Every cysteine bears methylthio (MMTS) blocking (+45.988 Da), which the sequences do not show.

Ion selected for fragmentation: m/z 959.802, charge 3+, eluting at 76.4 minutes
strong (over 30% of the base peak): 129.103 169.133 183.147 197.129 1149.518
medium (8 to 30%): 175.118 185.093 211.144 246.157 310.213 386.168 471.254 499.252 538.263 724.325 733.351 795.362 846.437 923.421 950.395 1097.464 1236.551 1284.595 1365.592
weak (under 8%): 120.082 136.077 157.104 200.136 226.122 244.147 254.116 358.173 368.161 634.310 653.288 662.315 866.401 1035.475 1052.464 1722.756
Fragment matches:
136.077 Imm-Y
169.133 a2
175.118 y1
185.093 int(PS)
197.129 b2
211.144 int(PI)
246.157 y2
310.213 b3
358.173 y3-NH3
386.168 int(PSSN)
471.254 int(INDK)
499.252 int(PSSNI)
538.263 y4
653.288 y5
662.315 int(PSSNIY)
724.325 y6
795.362 y7
866.401 y8
923.421 y9
1035.475 y19++
1052.464 y10
1149.518 y11
1236.551 y12
1284.595 y24++
1365.592 y13
1722.756 y16
Candidate: VPIPSSNIYAINDKESPEGAAADYEAR 99%
Molecular formula: C125H193N33O45; Calculated monoisotopic mass: 2876.3828 Da; Share of listed intensity explained: 75%; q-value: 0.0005; Protein match: Probable 6-phosphogluconolactonase (KY290_028054, A0ABQ7UIM3); Protein positions: 74-100; Measured neutral mass: 2876.384 Da; Order not fixed by the main ion series: V1-P2, P4-I8, Y9-I11, N12-K14, Y24-E25

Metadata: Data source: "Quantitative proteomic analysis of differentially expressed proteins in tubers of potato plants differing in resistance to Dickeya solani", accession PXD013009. Taxon: Solanum tuberosum. The sample: material: tuber tissue. Digestion was done with trypsin. Spectra from Q Exactive.